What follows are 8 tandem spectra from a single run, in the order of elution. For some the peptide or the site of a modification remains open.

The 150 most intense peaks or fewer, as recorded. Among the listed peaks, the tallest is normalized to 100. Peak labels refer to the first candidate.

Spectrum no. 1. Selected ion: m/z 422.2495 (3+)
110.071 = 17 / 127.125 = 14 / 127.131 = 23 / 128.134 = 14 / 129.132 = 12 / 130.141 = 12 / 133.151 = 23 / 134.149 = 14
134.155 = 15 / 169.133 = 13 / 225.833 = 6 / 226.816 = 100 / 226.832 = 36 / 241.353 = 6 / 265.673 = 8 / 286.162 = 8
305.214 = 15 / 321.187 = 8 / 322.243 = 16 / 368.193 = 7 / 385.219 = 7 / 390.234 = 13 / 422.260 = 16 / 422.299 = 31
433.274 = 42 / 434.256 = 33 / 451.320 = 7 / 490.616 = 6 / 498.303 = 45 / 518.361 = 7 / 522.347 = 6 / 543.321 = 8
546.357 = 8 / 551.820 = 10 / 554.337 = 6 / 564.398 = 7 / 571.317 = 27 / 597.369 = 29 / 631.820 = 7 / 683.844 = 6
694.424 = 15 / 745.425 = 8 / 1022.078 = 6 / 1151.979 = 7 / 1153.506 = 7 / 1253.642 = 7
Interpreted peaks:
  385.219 y3 +LN[Ammonia-loss]R
  498.303 y4 +L
  597.369 y5 +V
  694.424 y6 +P
  434.256 b1 +[TMTpro]-E
  571.317 b2 +H
  286.162 b2++
  368.193 y3-NH3
  543.321 a2
  110.071 imm H
  305.214 intact tag
  127.125 tag reporter
  127.131 tag reporter
  128.134 tag reporter
  129.132 tag reporter
  130.141 tag reporter
  133.151 tag reporter
  134.149 tag reporter
  134.155 tag reporter
Top candidate: [TMTpro]-EHPVLLN[Ammonia-loss]R
Estimated confidence: 0.70
Lower-ranked matches: none

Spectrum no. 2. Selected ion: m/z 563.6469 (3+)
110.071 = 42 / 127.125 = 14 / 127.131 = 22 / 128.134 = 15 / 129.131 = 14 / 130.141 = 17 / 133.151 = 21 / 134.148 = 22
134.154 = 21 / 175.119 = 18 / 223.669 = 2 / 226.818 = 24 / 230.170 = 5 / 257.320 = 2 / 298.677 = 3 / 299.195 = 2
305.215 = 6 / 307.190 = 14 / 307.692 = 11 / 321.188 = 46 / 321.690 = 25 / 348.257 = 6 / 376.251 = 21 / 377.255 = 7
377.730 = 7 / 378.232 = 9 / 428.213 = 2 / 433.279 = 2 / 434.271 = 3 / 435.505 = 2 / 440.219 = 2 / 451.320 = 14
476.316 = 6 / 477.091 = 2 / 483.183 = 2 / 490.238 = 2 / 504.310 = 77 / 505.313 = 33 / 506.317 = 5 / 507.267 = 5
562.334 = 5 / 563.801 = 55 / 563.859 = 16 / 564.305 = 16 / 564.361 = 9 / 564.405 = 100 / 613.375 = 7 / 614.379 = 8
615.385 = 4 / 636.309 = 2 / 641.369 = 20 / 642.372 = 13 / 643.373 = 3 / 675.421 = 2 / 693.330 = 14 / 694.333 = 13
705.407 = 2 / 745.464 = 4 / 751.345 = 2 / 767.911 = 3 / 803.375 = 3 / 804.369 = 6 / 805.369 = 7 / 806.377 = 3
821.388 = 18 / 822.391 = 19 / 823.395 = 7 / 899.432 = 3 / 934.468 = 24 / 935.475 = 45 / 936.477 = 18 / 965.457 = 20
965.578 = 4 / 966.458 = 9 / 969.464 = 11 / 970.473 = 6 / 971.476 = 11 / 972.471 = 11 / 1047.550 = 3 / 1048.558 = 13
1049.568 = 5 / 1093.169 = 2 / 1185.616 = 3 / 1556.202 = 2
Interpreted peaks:
  175.119 y1 +R
  507.267 y4 +QGF
  636.309 y5 +E
  693.330 y6 +G
  821.388 y7 +Q
  934.468 y8 +L
  1047.550 y9 +I
  376.251 b1 +[TMTpro]-A
  504.310 b2 +Q
  641.369 b3 +H
  321.188 b3++
  377.730 b4++ +I
  434.271 b5++ +L
  490.238 y4-NH3
  803.375 y7-H2O
  804.369 y7-NH3
  348.257 a1
  476.316 a2
  613.375 a3
  428.213 internal LQGE
  110.071 imm H
  305.215 intact tag
  127.125 tag reporter
  127.131 tag reporter
  128.134 tag reporter
  129.131 tag reporter
  130.141 tag reporter
  133.151 tag reporter
  134.148 tag reporter
  134.154 tag reporter
  321.690 b3++ M+1
  377.255 b1 M+1
  378.232 b4++ M+1
  505.313 b2 M+1
  506.317 b2 M+2
  614.379 a3 M+1
  615.385 a3 M+2
  642.372 b3 M+1
  643.373 b3 M+2
  694.333 y6 M+1
  805.369 y7-NH3 M+1
  806.377 y7-NH3 M+2
  822.391 y7 M+1
  823.395 y7 M+2
  935.475 y8 M+1
  936.477 y8 M+2
  1048.558 y9 M+1
  1049.568 y9 M+2
Top candidate: [TMTpro]-AQHILQGEQGFR picked at isotope +1
Estimated confidence: 0.99
Lower-ranked matches: none

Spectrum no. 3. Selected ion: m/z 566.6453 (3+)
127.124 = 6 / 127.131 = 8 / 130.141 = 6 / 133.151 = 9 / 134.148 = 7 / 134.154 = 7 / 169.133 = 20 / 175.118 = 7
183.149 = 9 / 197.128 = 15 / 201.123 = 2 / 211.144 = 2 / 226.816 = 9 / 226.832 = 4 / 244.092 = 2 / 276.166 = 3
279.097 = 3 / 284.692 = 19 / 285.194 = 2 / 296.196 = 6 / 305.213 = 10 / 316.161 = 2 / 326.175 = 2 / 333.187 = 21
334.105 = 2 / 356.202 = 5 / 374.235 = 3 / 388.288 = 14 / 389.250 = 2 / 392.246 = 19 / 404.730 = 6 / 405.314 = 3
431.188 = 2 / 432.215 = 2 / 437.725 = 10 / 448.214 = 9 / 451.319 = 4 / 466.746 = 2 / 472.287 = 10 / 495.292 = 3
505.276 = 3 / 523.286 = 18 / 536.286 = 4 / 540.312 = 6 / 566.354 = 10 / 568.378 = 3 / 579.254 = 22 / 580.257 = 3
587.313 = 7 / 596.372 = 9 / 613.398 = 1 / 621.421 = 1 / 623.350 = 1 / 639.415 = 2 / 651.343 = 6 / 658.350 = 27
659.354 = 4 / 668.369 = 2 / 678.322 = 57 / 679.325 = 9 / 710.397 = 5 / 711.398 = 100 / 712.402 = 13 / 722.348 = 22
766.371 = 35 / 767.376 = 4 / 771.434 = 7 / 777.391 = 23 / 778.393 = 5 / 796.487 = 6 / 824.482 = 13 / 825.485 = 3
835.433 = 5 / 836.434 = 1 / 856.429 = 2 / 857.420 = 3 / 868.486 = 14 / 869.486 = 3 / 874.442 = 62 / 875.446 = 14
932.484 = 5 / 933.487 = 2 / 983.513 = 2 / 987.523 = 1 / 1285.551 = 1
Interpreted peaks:
  175.118 y1 +R
  333.187 y3 +SA
  448.214 y4 +D
  579.254 y5 +M
  678.322 y6 +V
  777.391 y7 +V
  874.442 y8 +P
  437.725 y8++
  987.523 y9 +I
  596.372 b2 +K[TMTpro]Y
  711.398 b3 +D
  356.202 b3++
  824.482 b4 +I
  316.161 y3-NH3
  431.188 y4-NH3
  856.429 y8-H2O
  857.420 y8-NH3
  405.314 a1
  568.378 a2
  796.487 a4
  169.133 internal PV-CO
  183.149 internal IP-CO
  197.128 internal PV
  211.144 internal IP
  279.097 internal YD
  296.196 internal PVV
  334.105 internal MDS
  305.213 intact tag
  127.124 tag reporter
  127.131 tag reporter
  130.141 tag reporter
  133.151 tag reporter
  134.148 tag reporter
  134.154 tag reporter
  580.257 y5 M+1
  679.325 y6 M+1
  712.402 b3 M+1
  778.393 y7 M+1
  825.485 b4 M+1
  875.446 y8 M+1
Top candidate: K[TMTpro]YDIPVVMDSAR
Estimated confidence: 0.85
Lower-ranked matches: [TMTpro]-KYDIPVVMDSAR - 0.10
The doubt is over which residue is modified.

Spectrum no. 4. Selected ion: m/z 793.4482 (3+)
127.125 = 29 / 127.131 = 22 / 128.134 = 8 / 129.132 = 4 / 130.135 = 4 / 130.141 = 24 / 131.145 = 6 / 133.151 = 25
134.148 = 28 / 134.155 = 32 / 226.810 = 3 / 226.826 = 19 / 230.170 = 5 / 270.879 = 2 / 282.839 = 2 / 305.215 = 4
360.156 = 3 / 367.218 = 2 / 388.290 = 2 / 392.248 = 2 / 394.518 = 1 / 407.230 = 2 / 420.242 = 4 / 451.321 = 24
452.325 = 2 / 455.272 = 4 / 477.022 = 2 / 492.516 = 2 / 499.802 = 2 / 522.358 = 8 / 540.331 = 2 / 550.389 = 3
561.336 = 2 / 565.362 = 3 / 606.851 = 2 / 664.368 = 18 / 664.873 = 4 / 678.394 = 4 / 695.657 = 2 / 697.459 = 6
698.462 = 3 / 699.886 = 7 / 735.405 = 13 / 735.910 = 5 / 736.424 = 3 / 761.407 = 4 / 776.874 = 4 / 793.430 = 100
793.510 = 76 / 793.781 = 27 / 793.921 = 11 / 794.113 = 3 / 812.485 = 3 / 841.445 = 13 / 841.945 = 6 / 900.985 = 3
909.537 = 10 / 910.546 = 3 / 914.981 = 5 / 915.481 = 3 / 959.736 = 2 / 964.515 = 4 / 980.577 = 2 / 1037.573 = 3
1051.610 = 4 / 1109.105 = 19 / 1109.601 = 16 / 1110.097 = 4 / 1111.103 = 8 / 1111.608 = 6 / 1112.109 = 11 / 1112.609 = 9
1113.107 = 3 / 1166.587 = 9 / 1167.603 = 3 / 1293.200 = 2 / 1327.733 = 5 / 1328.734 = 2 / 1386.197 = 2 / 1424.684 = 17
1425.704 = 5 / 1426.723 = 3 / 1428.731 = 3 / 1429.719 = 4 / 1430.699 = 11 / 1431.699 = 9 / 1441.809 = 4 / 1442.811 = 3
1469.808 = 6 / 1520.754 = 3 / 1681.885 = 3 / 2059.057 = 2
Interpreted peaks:
  451.321 y1 +K[TMTpro]
  550.389 y2 +V
  697.459 y3 +F
  812.485 y4 +D
  909.537 y5 +P
  455.272 y5++
  980.577 y6 +A
  1051.610 y7 +A
  392.248 b1 +[TMTpro]-S
  367.218 b4++ +ANR
  606.851 b9++
  1327.733 b10 +D
  664.368 b10++
  699.886 b11++ +A
  1469.808 b12 +A
  735.405 b12++
  1681.885 b14 +PD
  841.445 b14++
  914.981 b15++ +F
  964.515 b16++ +V
  407.230 b5-NH3++
  1441.809 a12
  360.156 internal PDF
  305.215 intact tag
  127.125 tag reporter
  127.131 tag reporter
  128.134 tag reporter
  129.132 tag reporter
  130.135 tag reporter
  130.141 tag reporter
  131.145 tag reporter
  133.151 tag reporter
  134.148 tag reporter
  134.155 tag reporter
  452.325 y1 M+1
  664.873 b10++ M+1
  698.462 y3 M+1
  735.910 b12++ M+1
  841.945 b14++ M+1
  910.546 y5 M+1
  915.481 b15++ M+1
  1328.734 b10 M+1
  1442.811 a12 M+1
Top candidate: [TMTpro]-SANRPPVVSDAAPDFVK[TMTpro]
Estimated confidence: 0.99
Lower-ranked matches: none

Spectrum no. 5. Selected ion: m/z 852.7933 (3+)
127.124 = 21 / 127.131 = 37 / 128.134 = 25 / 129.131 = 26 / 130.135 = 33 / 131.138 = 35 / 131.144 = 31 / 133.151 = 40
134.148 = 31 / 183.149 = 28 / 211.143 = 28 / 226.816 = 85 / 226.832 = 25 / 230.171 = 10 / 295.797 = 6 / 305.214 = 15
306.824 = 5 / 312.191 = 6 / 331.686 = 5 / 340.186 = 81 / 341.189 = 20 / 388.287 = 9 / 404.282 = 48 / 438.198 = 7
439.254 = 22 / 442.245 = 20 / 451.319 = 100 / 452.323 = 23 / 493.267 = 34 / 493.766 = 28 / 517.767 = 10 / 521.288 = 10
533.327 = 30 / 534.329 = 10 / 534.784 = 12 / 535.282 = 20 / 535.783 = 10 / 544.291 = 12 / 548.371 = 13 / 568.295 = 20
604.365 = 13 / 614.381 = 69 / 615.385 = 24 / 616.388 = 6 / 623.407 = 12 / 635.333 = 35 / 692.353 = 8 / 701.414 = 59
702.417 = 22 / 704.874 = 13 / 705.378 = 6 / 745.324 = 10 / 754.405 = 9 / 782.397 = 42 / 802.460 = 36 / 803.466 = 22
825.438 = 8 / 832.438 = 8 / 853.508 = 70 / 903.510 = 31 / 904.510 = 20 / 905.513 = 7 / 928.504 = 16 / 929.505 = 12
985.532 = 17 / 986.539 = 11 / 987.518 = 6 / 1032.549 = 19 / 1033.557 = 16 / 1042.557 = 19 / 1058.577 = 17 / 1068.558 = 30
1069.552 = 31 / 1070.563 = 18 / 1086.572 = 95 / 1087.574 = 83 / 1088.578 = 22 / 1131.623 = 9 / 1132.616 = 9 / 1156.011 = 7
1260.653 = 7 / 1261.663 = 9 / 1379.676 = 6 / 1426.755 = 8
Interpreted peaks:
  451.319 y1 +K[TMTpro]
  614.381 y2 +Y
  701.414 y3 +S
  802.460 y4 +T
  903.510 y5 +T
  1032.549 y6 +E
  1131.623 y7 +V
  1260.653 y8 +E
  404.282 b1 +[TMTpro]-V
  533.327 b2 +E
  604.365 b3 +A
  928.504 b6 +D[Dehydrated]LN
  985.532 b7 +G
  1086.572 b8 +T
  1068.558 b8-H2O
  1069.552 b8-NH3
  1058.577 a8
  183.149 internal PI-CO
  211.143 internal PI
  312.191 internal TPI
  340.186 internal PIE
  439.254 internal PIEV
  568.295 internal PIEVE
  305.214 intact tag
  127.124 tag reporter
  127.131 tag reporter
  128.134 tag reporter
  129.131 tag reporter
  130.135 tag reporter
  131.138 tag reporter
  131.144 tag reporter
  133.151 tag reporter
  134.148 tag reporter
  341.189 internal PIE M+1
  452.323 y1 M+1
  534.329 b2 M+1
  615.385 y2 M+1
  616.388 y2 M+2
  702.417 y3 M+1
  803.466 y4 M+1
  904.510 y5 M+1
  905.513 y5 M+2
  929.505 b6 M+1
  986.539 b7 M+1
  1033.557 y6 M+1
  1070.563 b8-NH3 M+1
  1087.574 b8 M+1
  1088.578 b8 M+2
  1261.663 y8 M+1
Top candidate: [TMTpro]-VEAD[Dehydrated]LNGTPIEVETTSYK[TMTpro]
Estimated confidence: 0.85
Lower-ranked matches: none

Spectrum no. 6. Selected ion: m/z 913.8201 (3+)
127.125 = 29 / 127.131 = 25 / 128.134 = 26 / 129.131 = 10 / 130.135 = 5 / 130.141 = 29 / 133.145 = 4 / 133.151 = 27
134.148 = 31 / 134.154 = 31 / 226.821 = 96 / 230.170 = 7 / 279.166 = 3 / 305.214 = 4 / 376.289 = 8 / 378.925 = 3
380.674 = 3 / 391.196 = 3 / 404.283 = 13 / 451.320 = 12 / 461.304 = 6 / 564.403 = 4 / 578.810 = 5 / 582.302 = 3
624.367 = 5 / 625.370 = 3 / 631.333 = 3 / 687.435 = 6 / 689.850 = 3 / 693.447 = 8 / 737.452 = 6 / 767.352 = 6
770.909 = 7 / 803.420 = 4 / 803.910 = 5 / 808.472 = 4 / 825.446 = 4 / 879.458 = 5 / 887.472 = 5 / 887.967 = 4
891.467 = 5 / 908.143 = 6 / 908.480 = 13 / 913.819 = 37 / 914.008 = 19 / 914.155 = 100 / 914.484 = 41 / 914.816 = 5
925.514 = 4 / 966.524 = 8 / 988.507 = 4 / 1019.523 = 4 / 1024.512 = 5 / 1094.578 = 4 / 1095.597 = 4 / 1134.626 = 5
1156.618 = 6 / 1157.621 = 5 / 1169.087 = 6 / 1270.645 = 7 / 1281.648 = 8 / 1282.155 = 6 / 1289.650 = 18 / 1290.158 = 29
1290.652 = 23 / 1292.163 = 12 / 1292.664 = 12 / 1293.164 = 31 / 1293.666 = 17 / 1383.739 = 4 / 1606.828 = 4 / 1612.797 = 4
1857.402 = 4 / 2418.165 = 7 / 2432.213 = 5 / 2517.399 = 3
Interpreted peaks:
  451.320 y1 +K[TMTpro]
  564.403 y2 +L
  693.447 y3 +E
  1156.618 y7
  578.810 y7++
  1270.645 y8 +N
  1383.739 y9 +L
  887.472 y12++ +QYV
  404.283 b1 +[TMTpro]-V
  461.304 b2 +G
  624.367 b3 +Y
  737.452 b4 +I
  966.524 b6 +ND
  1094.578 b7 +Q
  376.289 a1
  908.143 precursor-NH3+++
  913.819 precursor+++
  391.196 internal YIN
  305.214 intact tag
  127.125 tag reporter
  127.131 tag reporter
  128.134 tag reporter
  129.131 tag reporter
  130.135 tag reporter
  130.141 tag reporter
  133.145 tag reporter
  133.151 tag reporter
  134.148 tag reporter
  134.154 tag reporter
  625.370 b3 M+1
  887.967 y12++ M+1
  908.480 precursor-NH3+++ M+1
  914.155 precursor+++ M+1
  914.484 precursor+++ M+2
  914.816 precursor+++ M+3
  1157.621 y7 M+1
Top candidate: [TMTpro]-VGYINDQYVLNPTQDELK[TMTpro] with a sodium ion in place of a proton (+21.982 Da) (unlocalised)
Estimated confidence: 0.90
Lower-ranked matches: none

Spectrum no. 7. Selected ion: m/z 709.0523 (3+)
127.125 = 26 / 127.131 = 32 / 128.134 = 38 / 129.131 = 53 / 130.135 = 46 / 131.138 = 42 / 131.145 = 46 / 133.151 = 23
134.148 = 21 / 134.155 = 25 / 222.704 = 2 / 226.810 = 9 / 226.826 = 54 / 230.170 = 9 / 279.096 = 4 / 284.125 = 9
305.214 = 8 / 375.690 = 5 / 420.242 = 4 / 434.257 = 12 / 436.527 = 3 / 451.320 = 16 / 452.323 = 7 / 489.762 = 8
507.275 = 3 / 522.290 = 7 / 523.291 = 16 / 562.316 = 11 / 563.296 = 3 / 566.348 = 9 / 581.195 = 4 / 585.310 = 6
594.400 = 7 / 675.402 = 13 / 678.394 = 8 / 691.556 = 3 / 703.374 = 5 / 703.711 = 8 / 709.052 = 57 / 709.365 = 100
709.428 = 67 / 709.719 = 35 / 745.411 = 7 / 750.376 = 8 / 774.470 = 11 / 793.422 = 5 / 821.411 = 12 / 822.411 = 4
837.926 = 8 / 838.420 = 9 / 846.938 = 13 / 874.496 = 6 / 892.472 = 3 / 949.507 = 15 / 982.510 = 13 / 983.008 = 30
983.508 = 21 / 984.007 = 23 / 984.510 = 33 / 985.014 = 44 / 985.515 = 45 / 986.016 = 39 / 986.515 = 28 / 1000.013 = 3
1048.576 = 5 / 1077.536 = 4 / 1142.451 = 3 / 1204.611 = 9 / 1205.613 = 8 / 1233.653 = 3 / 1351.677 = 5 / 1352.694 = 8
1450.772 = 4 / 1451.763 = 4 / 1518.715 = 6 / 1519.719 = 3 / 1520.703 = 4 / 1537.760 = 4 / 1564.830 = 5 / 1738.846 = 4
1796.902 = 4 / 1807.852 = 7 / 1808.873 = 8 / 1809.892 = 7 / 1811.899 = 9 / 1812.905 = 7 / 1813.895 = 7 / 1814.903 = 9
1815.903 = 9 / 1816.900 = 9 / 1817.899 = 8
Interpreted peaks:
  451.320 y1 +K[TMTpro]
  566.348 y2 +D
  1204.611 y7
  1351.677 y8 +F
  434.257 b1 +[TMTpro]-E
  562.316 b2 +Q
  675.402 b3 +I
  774.470 b4 +V
  703.374 precursor-NH3+++
  709.052 precursor+++
  305.214 intact tag
  127.125 tag reporter
  127.131 tag reporter
  128.134 tag reporter
  129.131 tag reporter
  130.135 tag reporter
  131.138 tag reporter
  131.145 tag reporter
  133.151 tag reporter
  134.148 tag reporter
  134.155 tag reporter
  452.323 y1 M+1
  703.711 precursor-NH3+++ M+1
  1205.613 y7 M+1
Top candidate: [TMTpro]-EQIVFPEINYDK[TMTpro] plus a sodium ion in place of a proton (+21.982 Da), site not determined
Estimated confidence: 0.90
Lower-ranked matches: none

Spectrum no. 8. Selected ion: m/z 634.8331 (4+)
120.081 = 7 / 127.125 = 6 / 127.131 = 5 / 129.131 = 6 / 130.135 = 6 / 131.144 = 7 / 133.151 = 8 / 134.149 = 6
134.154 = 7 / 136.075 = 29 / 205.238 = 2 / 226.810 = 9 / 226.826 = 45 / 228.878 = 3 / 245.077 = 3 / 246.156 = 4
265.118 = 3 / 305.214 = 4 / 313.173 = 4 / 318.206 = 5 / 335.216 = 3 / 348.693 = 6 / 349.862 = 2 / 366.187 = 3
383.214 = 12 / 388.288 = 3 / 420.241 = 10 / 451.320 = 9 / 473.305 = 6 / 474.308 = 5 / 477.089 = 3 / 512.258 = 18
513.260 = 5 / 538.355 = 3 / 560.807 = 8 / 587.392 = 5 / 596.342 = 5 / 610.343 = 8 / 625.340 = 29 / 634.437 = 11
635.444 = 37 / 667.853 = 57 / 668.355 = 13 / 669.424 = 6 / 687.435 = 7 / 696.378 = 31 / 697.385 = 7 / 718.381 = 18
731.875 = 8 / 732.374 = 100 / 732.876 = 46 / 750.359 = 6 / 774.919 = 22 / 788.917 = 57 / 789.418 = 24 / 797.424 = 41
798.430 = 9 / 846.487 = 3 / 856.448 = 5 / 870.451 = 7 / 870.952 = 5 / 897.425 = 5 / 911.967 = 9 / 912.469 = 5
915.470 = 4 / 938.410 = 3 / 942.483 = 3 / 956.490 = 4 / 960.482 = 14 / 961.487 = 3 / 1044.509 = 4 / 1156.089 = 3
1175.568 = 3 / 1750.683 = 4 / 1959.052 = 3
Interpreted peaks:
  246.156 y2 +AR
  383.214 y3 +H
  512.258 y4 +E
  625.340 y5 +L
  313.173 y5++
  696.378 y6 +A
  348.693 y6++
  797.424 y7 +T
  960.482 y8 +Y
  420.241 b1 +[TMTpro]-N[Deamidated]
  560.807 b7++
  610.343 b8++ +V
  667.853 b9++ +D
  732.374 b10++ +E
  788.917 b11++ +L
  870.451 b12++ +Y
  956.490 b14++ +TA
  366.187 y3-NH3
  942.483 y8-H2O
  911.967 b13-H2O++
  245.077 internal DE
  265.118 internal YT
  120.081 imm F
  136.075 imm Y
  305.214 intact tag
  127.125 tag reporter
  127.131 tag reporter
  129.131 tag reporter
  130.135 tag reporter
  131.144 tag reporter
  133.151 tag reporter
  134.149 tag reporter
  134.154 tag reporter
  513.260 y4 M+1
  668.355 b9++ M+1
  697.385 y6 M+1
  732.876 b10++ M+1
  789.418 b11++ M+1
  798.430 y7 M+1
  870.952 b12++ M+1
  912.469 b13-H2O++ M+1
  961.487 y8 M+1
Top candidate: [TMTpro]-N[Deamidated]AFRPQTVDELYTALEHAR
Estimated confidence: 0.98
Lower-ranked matches: none

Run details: Digestion enzyme: trypsin. Run on Orbitrap Fusion Lumos.